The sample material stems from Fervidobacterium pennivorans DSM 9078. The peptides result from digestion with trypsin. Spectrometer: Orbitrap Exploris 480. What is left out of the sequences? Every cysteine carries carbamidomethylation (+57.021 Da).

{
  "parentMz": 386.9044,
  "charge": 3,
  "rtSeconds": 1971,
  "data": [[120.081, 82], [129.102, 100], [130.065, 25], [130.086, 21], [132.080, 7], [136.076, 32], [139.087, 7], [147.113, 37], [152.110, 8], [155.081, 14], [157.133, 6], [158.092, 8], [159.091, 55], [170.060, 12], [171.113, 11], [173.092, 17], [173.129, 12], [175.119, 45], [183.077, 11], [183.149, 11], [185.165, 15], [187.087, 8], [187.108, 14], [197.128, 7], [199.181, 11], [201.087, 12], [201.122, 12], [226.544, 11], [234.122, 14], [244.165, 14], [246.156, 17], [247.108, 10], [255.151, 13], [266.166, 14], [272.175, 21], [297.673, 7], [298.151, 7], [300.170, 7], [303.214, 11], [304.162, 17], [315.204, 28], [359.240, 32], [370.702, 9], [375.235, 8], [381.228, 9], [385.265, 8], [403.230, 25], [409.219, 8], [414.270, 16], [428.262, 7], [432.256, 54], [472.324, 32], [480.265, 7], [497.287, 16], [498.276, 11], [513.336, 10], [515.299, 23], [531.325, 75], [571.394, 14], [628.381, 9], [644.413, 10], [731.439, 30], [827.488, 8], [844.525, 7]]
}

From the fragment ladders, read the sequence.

The precursor m/z of 386.9044 at charge 3+ translates to a neutral mass of 1157.691 Da.

Beginning at water plus a proton (19.018), read the y ions from the C-terminus:
y1 147.113: +128.095 = K
y2 303.214: +156.101 = R
y3 432.256: +129.042 = E
y4 531.325: +99.069 = V
y5 644.413: +113.088 = L/I
y6 731.439: +87.026 = S
y7 844.525: +113.086 = L/I
From the last y ion to the intact peptide (MH+): 314.17 = perhaps K + W (order unknown)

The b-ion series, read from the N-terminus, with a start of 1.007 (one proton):
b ion 428.262: +427.255 = unidentified residues
b ion 515.299: +87.037 = S
b ion 628.381: +113.082 = L/I

From these steps alone: [314.17]LSLVERK. Read L as L or I.

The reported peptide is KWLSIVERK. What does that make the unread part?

The gap of 314.17 is KW, calculated 314.174.
Peptide mass: 1157.692 Da (calculated).

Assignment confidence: very high
Assignments: 129.102 y1-H2O, 531.325 y4, 159.091 imm W, 432.256 y3, 147.113 y1, 731.439 y6, 515.299 b4, 130.086 y1-NH3, 497.287 b4-H2O, 266.166 y4(2+), 303.214 y2, 644.413 y5, 628.381 b5, 381.228 p-NH3(3+), 158.092 b2(2+), 152.110 y2(2+), 428.262 b3, 844.525 y7